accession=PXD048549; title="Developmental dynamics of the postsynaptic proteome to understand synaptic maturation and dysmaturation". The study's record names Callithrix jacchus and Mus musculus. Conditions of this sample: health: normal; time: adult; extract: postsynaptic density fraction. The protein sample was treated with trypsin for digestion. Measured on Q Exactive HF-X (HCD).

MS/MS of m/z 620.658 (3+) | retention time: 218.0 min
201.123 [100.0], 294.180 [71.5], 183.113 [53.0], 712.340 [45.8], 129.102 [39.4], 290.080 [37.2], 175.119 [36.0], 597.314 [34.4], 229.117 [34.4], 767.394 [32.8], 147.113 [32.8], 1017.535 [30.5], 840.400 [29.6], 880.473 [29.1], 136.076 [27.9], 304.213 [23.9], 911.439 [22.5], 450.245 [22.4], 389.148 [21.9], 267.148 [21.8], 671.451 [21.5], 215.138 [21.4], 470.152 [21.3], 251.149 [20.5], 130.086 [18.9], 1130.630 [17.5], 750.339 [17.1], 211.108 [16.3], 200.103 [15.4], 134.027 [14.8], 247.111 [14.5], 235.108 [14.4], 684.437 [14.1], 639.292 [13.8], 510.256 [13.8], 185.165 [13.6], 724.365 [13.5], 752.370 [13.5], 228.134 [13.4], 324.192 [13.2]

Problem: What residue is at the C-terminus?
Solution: Lysine, symbol K.

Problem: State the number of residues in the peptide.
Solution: A total of 16 residues.

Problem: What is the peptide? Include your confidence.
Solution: EVIC[Carboxymethyl]QVLHLGTVTDFK, probability 99%

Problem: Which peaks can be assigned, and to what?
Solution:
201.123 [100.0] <a2>, 294.180 [71.5] <y2>, 183.113 [53.0] <?>, 712.340 [45.8] <b6-18>, 129.102 [39.4] <y1-18>, 290.080 [37.2] <internal C[Carboxymethyl]Q>, 175.119 [36.0] <?>, 597.314 [34.4] <?>, 229.117 [34.4] <b2>, 767.394 [32.8] <y7>, 147.113 [32.8] <y1>, 1017.535 [30.5] <y9>, 840.400 [29.6] <?>, 880.473 [29.1] <y8>, 136.076 [27.9] <?>, 304.213 [23.9] <?>, 911.439 [22.5] <?>, 450.245 [22.4] <?>, 389.148 [21.9] <internal C[Carboxymethyl]QV>, 267.148 [21.8] <?>, 671.451 [21.5] <?>, 215.138 [21.4] <?>, 470.152 [21.3] <?>, 251.149 [20.5] <internal LH>, 130.086 [18.9] <y1-17>, 1130.630 [17.5] <y10>, 750.339 [17.1] <?>, 211.108 [16.3] <b2-18>, 200.103 [15.4] <?>, 134.027 [14.8] <?>, 247.111 [14.5] <?>, 235.108 [14.4] <?>, 684.437 [14.1] <?>, 639.292 [13.8] <?>, 510.256 [13.8] <y4>, 185.165 [13.6] <?>, 724.365 [13.5] <?>, 752.370 [13.5] <?>, 228.134 [13.4] <internal QV>, 324.192 [13.2] <b3-18>
Another precursor seems to contribute: FFQPTEMAAQDFFQR [z=3] - 175.119 is y1; 450.245 is y3; 597.314 is y4; 750.339 is b6; 840.400 is y6; 911.439 is y7